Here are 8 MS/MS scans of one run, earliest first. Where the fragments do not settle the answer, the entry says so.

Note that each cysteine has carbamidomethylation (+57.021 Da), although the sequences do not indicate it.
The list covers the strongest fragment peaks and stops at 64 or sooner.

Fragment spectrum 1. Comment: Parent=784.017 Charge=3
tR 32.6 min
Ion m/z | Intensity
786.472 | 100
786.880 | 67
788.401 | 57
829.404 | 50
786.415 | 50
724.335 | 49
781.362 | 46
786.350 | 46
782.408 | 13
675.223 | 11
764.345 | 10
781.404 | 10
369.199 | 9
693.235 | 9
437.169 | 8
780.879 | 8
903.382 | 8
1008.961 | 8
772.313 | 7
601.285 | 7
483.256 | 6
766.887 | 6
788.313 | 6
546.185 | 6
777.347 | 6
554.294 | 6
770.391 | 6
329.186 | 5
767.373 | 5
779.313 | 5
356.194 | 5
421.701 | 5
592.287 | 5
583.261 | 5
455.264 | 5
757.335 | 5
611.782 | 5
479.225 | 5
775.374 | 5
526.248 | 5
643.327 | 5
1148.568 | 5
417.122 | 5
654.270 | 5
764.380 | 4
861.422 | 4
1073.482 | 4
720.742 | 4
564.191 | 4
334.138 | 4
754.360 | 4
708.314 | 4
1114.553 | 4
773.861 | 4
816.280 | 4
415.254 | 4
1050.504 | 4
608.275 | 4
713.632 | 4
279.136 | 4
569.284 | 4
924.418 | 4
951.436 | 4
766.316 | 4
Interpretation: GFEDDEPLPQGDTQIHSDGHR (confident, 99%)
Peak identities:
334.138	b(3)
369.199	y(3)
546.185	b(5)-H2O
564.191	b(5)
583.261	y(10) 2+
611.782	y(11) 2+
675.223	b(6)-H2O
693.235	b(6)
708.314	y(6)
724.335	y(13) 2+
780.879	y(14) 2+
829.404	y(15) 2+
903.382	b(8)
951.436	y(17) 2+
1008.961	y(18) 2+
1050.504	y(9)
1073.482	y(19) 2+

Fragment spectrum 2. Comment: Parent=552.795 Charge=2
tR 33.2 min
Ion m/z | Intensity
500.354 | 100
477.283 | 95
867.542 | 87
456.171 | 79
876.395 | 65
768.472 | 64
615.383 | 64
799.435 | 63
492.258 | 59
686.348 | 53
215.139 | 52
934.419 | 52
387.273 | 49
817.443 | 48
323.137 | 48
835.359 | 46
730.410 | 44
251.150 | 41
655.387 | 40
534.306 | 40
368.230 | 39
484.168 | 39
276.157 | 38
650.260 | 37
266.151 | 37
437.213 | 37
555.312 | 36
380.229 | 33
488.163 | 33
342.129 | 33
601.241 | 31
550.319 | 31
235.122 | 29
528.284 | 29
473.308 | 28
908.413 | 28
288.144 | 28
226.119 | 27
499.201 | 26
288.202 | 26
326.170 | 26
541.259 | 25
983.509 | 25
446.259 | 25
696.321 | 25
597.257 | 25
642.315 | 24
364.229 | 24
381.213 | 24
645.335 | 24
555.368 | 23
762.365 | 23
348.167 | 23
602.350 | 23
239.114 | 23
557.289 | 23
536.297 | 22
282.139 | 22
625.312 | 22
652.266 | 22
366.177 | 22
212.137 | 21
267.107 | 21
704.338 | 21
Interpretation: APHLTGFSFK (fairly confident, 90%)
Peak identities:
288.144	b(3)-H2O
381.213	y(3)
528.284	y(4)
686.348	y(6)
799.435	y(7)

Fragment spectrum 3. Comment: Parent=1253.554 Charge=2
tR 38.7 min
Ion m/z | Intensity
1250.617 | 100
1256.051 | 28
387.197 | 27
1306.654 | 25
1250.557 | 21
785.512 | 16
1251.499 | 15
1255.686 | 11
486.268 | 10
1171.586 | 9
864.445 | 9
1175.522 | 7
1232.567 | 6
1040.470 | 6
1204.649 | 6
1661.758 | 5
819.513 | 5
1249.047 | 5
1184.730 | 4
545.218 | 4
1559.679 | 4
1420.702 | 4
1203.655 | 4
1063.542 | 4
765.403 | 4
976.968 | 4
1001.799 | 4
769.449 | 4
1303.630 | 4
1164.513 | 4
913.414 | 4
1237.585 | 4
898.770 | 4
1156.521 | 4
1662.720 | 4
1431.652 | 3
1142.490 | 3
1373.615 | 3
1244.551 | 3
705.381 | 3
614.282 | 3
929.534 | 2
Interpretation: EQTGESNVTEVGEADNTCVVPDR (tentative, 60%); or other (tentative, 40%)
Peak identities:
387.197	y(3)
486.268	y(4)
545.218	b(5)
1156.521	b(11)-H2O
1244.551	p-H2O 2+
1431.652	y(13)
1661.758	y(15)

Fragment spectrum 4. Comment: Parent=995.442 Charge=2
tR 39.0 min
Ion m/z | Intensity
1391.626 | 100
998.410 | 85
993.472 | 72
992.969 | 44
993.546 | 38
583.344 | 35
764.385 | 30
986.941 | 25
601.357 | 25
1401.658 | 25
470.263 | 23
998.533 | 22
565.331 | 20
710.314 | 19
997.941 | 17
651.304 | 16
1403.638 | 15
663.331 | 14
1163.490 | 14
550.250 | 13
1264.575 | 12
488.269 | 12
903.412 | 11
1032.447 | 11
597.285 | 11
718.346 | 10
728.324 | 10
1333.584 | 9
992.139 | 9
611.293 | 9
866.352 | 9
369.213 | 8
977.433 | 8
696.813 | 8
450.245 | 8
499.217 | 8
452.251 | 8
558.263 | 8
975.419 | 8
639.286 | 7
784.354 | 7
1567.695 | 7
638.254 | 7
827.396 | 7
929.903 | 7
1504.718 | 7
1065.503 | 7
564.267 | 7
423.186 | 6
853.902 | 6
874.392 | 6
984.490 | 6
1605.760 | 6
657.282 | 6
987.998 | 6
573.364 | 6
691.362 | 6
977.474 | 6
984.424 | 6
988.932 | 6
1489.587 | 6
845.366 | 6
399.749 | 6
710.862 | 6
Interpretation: TGTYYAAVMENHSDFAGR (fairly confident, 90%)
Peak identities:
423.186	b(4)
450.245	y(4)
657.282	b(6)
710.314	b(7)-H2O
728.324	b(7)
784.354	y(14) 2+
827.396	b(8)
903.412	y(8)
1032.447	y(9)
1163.490	y(10)
1333.584	y(12)
1567.695	y(14)

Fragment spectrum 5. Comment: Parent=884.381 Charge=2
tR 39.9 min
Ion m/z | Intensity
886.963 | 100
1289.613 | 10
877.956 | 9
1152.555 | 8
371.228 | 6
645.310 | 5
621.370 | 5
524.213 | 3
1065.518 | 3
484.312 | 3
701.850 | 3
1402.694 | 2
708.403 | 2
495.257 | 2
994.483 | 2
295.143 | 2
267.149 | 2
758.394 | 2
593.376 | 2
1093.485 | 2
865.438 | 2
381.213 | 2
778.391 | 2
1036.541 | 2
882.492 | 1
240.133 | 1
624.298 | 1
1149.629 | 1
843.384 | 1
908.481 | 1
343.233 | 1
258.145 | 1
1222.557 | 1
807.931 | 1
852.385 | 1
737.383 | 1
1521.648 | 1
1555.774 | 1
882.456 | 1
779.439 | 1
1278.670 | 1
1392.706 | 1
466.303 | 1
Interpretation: M[+15.9949]VGNEGASYADYAFEK (tentative, 60%); or other (tentative, 40%)
Peak identities:
240.133	b(3)-CH4SO
258.145	y(2)-H2O
843.384	y(7)
852.385	p-CH4SO 2+
1093.485	y(9)
1521.648	y(14)

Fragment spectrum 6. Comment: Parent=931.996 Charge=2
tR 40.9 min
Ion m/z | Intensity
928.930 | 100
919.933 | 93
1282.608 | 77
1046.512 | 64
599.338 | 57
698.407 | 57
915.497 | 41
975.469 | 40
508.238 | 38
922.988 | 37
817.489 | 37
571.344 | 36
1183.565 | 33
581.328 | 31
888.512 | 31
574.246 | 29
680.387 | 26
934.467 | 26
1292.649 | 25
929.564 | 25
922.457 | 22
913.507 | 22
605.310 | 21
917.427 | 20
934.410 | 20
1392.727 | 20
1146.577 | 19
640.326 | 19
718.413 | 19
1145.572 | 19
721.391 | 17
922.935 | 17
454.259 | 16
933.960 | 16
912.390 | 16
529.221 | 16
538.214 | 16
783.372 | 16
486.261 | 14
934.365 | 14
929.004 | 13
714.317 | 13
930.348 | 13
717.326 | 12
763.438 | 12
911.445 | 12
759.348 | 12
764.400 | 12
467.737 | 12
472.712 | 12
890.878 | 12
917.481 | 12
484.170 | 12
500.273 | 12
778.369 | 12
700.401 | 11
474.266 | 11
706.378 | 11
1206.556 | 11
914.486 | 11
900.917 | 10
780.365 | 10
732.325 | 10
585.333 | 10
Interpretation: KTEIVFVAPTGEEISSR (fairly confident, 90%)
Peak identities:
454.259	b(4)-H2O
571.344	b(5)
700.401	b(6)-H2O
718.413	b(6)
759.348	y(7)-H2O
817.489	b(7)
888.512	b(8)
922.988	p-H2O 2+
975.469	y(9)
1046.512	y(10)
1145.572	y(11)
1146.577	y(11) iso1
1292.649	y(12)

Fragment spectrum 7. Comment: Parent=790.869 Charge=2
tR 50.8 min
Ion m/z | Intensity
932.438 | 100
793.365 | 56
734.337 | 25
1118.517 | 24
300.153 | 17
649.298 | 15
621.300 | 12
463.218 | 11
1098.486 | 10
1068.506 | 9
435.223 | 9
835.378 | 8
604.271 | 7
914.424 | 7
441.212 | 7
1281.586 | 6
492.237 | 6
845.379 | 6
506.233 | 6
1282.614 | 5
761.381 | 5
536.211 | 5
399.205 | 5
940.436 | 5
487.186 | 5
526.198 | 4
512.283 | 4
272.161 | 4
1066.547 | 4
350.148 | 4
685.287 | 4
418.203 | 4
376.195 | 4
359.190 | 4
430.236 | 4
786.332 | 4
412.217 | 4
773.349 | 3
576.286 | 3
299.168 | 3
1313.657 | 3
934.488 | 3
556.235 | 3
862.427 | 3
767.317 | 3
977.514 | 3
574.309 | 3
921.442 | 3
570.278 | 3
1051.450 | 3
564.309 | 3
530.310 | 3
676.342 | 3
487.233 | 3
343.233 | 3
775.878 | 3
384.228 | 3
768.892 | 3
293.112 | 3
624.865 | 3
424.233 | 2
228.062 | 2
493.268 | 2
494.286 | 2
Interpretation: GLEYWPTPMEETK (fairly confident, 90%)
Peak identities:
272.161	a(3)
293.112	int EY
300.153	b(3)
350.148	int YW
359.190	y(3)-H2O
435.223	a(4)
463.218	b(4)
487.186	int PMEE
621.300	a(5)
649.298	b(5)
685.287	int PTPMEE
734.337	y(6)
835.378	y(7)
914.424	y(8)-H2O
932.438	y(8)
1118.517	y(9)
1281.586	y(10)

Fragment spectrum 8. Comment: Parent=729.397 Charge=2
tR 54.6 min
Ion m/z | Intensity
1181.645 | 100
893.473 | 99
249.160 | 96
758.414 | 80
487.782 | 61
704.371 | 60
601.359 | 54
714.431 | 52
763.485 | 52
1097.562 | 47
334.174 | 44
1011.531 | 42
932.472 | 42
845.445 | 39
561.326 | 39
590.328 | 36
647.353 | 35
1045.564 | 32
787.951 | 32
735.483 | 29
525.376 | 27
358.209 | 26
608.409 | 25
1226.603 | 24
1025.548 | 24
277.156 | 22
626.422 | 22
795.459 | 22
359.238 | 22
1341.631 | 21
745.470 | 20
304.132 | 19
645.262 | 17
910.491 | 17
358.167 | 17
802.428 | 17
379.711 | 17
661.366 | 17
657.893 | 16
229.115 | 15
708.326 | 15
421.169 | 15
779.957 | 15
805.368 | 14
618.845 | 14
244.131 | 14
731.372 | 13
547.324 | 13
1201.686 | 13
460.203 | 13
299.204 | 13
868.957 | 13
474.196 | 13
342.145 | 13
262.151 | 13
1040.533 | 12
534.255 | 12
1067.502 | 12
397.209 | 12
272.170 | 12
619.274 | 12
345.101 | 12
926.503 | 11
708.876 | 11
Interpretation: YIGLTDSYLSVVK (fairly confident, 90%)
Peak identities:
249.160	a(2)
277.156	b(2)
334.174	b(3)
795.459	y(7)
893.473	y(8)-NH3
910.491	y(8)
1011.531	y(9)
1181.645	y(11)
Probably mixed in: LDEGFYEIEAIR, 2+, precursor 727.86. Ions: y(3) 359.238, y(9) 1097.562, y(10) 1226.603, y(11) 1341.631

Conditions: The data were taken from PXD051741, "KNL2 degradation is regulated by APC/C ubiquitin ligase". Material from Arabidopsis thaliana was analysed. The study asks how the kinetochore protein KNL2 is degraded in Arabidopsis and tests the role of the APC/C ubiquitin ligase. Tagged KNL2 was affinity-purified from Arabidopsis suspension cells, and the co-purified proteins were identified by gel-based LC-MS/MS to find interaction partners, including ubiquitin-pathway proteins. Conditions of this sample: extract: IgG bead affinity purification, in-gel tryptic digest. The proteins underwent trypsin digestion. Instrument | maXis.